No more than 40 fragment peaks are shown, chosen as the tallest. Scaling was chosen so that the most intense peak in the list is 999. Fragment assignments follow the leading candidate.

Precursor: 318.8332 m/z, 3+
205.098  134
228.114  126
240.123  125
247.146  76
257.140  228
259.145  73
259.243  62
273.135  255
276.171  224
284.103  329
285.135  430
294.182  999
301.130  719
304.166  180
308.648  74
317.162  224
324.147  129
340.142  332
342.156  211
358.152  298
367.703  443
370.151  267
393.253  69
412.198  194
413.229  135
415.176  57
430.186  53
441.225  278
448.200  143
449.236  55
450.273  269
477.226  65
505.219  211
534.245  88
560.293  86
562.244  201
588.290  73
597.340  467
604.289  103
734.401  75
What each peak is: y2 +FK 294.182, y3 +V 393.253, y4 +G 450.273, y5 +F 597.340, y6 +H 734.401, y6 2+ 367.703, y7 2+ +Y 449.236, b3 +GYH 358.152, b4 +F 505.219, b5 +G 562.244, y2-H2O 276.171, b3-H2O 340.142, a4 477.226, a5 534.245, FGV internal 304.166, HFG internal 342.156, HFGV internal 441.225, YHF internal 448.200
Assignment: GYHFGVFK [near certain]
PTMs: none | Molecular formula: C48H63N11O10 | Monoisotopic mass: 953.4759 Da | Mass error: +1.9 ppm | Organism: Galleria mellonella

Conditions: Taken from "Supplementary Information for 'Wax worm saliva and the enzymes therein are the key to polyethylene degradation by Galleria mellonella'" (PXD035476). The sample material stems from Galleria mellonella. The sample: material: saliva; time: larva; medium: beeswax. The sample was digested using trypsin. Instrument = Q Exactive HF.